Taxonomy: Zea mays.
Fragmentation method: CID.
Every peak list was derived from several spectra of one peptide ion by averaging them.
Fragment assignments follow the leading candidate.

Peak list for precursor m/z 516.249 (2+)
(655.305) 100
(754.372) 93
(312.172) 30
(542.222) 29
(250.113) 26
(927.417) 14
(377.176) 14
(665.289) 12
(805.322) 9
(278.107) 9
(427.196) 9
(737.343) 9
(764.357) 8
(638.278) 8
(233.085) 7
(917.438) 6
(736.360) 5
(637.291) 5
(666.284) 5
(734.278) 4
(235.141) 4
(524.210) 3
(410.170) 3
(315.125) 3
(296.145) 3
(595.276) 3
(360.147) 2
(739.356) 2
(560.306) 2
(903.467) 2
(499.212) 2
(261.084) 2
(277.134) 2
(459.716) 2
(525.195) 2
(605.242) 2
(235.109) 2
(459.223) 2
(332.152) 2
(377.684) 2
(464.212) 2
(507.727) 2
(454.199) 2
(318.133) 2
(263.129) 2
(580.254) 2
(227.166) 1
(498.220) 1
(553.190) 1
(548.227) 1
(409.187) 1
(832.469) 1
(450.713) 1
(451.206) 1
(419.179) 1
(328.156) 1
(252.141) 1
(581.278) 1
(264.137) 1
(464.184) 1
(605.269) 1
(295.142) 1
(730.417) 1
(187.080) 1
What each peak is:
235.14: internal-YV-CO
250.11: a2
261.08: b2-NH3
263.13: internal-YV
278.11: b2
295.14: y2-NH3
312.17: y2
328.16: y5++
360.15: b3-NH3
377.18: b3
377.68: y6++
409.19: y3-H2O
410.17: y3-NH3
427.20: y3
450.71: y7-NH3++
451.21: y7-NH3++ 13C
459.22: y7++
507.73: p-NH3++
524.21: y4-H2O
525.20: y4-NH3
542.22: y4
605.27: b5
637.29: y5-H2O
638.28: y5-NH3
655.31: y5
736.36: y6-H2O
737.34: y6-NH3
754.37: y6
917.44: y7
Candidate: NYVLDDHR - 99%
Molecular formula: C44H66N14O15
Calculated mass: 1030.4832 Da
Bonds covered: 6 of 7